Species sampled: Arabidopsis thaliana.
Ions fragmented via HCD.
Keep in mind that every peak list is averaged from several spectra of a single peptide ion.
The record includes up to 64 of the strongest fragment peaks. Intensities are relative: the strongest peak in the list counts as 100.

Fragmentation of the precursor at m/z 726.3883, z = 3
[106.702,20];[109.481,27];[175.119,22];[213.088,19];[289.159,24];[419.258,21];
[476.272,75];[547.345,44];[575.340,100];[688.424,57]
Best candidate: (itraq8)-NGVIPPDATTLNYVENR
Probability: 90%
Lower-ranked matches: none in contention
Molecular formula: C88[13C]7H153N26[15N]O31
Calculated monoisotopic mass: 2176.1431 Da
Explained intensity: 83%
Taxon: Arabidopsis thaliana
Order not fixed by the main ion series: N1-G2, P5-E15
Fragment assignments: {"175.119": "y1", "213.088": "int. PD", "289.159": "y2", "476.272": "b2", "547.345": "a3", "575.340": "b3", "688.424": "b4"}